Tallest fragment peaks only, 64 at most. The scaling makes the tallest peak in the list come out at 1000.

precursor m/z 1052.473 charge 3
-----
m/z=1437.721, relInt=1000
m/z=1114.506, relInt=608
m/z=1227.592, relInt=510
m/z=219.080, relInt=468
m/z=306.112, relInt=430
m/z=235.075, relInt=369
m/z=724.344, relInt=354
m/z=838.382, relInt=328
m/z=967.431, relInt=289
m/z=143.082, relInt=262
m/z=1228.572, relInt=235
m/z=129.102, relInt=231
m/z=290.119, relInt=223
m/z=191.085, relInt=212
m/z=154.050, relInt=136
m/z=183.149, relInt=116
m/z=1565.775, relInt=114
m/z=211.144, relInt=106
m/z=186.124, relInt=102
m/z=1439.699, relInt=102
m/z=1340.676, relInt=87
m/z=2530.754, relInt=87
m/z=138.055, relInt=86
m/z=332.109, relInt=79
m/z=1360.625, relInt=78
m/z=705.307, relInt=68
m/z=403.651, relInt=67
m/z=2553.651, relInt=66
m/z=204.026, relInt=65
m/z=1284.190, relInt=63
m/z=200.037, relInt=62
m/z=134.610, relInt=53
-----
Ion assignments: y6 (724.344), y7 +N (838.382), y8 +E (967.431), y9 +F (1114.506), y10 +I (1227.592), y11 +I (1340.676), y12 +P (1437.721), y13 +Q (1565.775), b2 +SM(+15.99) (235.075), b3 +A (306.112), internal PI-28 (183.149), internal GK (186.124), internal M(+15.99)A-28 (191.085), internal PI (211.144), internal M(+15.99)A (219.080), internal AMS (290.119), internal SED (332.109)
Candidate: SM(+15.99)AMSEDFVMEMGKQPIIFENPMYSAR
Confidence: unlikely
Other possibilities: SMAMSEDFVM(+15.99)EMGKQPIIFENPMYSAR, unlikely; SMAMSEDFVMEM(+15.99)GKQPIIFENPMYSAR, unlikely; SMAM(+15.99)SEDFVMEMGKQPIIFENPMYSAR, unlikely
Localization is not certain.
Measured neutral mass: 3154.397 Da

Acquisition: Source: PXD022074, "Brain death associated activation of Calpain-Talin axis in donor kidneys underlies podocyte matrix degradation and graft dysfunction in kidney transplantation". Species of origin: Homo sapiens. Experimental condition: run type: fraction series; material: kidney cortex biopsy, pooled; fraction: gel slice 01. Proteins were subjected to digestion with trypsin. Instrument used: Q Exactive HF.